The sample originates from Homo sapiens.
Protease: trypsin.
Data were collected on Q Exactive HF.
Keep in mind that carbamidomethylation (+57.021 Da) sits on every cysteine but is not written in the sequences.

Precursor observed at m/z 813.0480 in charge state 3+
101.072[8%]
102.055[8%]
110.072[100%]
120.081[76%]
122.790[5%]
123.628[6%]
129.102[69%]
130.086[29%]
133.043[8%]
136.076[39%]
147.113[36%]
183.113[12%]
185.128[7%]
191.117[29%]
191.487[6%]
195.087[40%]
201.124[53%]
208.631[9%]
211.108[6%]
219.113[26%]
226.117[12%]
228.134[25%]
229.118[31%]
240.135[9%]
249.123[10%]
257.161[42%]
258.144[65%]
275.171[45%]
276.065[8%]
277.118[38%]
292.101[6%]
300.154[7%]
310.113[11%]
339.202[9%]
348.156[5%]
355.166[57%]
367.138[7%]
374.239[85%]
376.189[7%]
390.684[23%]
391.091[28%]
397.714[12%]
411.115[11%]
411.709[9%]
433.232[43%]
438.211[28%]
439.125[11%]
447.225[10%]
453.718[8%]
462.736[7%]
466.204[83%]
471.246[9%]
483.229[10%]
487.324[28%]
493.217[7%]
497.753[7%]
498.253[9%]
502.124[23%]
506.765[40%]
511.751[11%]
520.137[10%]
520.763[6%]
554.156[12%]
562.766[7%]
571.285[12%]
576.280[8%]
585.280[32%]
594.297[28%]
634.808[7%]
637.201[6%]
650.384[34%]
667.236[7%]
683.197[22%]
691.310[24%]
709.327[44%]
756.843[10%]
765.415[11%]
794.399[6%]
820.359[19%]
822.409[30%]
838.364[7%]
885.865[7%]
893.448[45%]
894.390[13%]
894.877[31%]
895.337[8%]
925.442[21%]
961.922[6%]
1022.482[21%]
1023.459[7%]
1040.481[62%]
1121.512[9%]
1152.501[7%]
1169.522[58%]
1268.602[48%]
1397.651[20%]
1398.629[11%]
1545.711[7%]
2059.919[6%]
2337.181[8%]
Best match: HGDGVKDIAFEVEDCDYIVQK
Match probability: 0.99
Elemental formula: C106H161N27O37S
Monoisotopic mass: 2436.1267 Da
Explained intensity: 76%
Backbone bonds with an ion: 19 of 20
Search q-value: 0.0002
Taxon: Homo sapiens
Annotated peaks: immonium Q (101.072); immonium E (102.055); immonium H (110.072); immonium F (120.081); y1-H2O+ (129.102); y1-NH3+ (130.086); immonium C(cam) (133.043); immonium Y (136.076); y1+ (147.113); internal IA (185.128); internal AF-CO (191.117); b2+ (195.087); internal DI-CO (201.124); internal AF (219.113); internal VQ (228.134); internal DI (229.118); internal FE-CO (249.123); y2-H2O+ (257.161); y2-NH3+ (258.144); y2+ (275.171); internal DC (276.065); internal FE (277.118); b3-H2O+ (292.101); internal DIA (300.154); b3+ (310.113); internal AFE (348.156); b7++ (355.166); b4+ (367.138); y3+ (374.239); internal FEV (376.189); internal DCD (391.091); b8++ (411.709); a5+ (438.211); internal CDY (439.125); b9++ (447.225); b5+ (466.204); y4+ (487.324); b10-H2O++ (511.751); internal EDCD (520.137); b10++ (520.763); internal DCDY (554.156); b6-H2O+ (576.280); b11++ (585.280); b6+ (594.297); b12++ (634.808); y5+ (650.384); b7-H2O+ (691.310); b7+ (709.327); b14++ (756.843); y6+ (765.415); b8+ (822.409); b16-NH3++ (885.865); b9+ (893.448); b16++ (894.390); y7+ (925.442); y8-NH3+ (1023.459); y8+ (1040.481); y9-NH3+ (1152.501); y9+ (1169.522); b13+ (1397.651)